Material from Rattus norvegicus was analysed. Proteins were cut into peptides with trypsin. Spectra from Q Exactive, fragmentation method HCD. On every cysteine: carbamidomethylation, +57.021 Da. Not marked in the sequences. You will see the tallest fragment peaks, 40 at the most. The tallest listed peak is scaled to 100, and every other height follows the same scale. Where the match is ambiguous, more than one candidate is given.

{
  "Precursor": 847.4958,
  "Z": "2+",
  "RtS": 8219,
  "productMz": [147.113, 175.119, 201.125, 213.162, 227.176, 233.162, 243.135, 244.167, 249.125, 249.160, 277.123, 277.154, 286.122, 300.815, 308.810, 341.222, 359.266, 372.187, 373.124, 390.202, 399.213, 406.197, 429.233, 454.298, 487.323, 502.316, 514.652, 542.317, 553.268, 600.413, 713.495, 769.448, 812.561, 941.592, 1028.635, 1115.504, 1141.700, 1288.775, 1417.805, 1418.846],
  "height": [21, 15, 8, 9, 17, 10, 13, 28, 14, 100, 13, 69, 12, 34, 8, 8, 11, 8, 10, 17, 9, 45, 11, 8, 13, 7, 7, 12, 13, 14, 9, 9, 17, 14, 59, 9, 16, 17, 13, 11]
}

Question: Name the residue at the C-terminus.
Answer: Lysine [K].

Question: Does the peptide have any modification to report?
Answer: No.

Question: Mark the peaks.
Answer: y1 +K = 147.113, y3 +VL = 359.266, y4 +Q = 487.323, y5 +I = 600.413, y6 +I = 713.495, y7 +V = 812.561, y8 +E = 941.592, y9 +S = 1028.635, y10 +I = 1141.700, y11 +F = 1288.775, y12 +E = 1417.805, b2 +YL = 277.154, b3 +E = 406.197, b4 +F = 553.268, a2 = 249.160, int. IS = 201.125, int. VI = 213.162, int. II = 227.176, int. LE = 243.135, int. LEF = 390.202, int. ISEV = 429.233

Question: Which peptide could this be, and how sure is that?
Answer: YLEFISEVIIQVLK
Assignment confidence: very strong

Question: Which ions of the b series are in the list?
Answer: b2, b3 and b4.

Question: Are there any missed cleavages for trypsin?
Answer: No site was missed.

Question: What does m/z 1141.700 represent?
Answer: For m/z 1141.700, the assignment is y10: the last 10 residues (ISEVIIQVLK), charge 1+.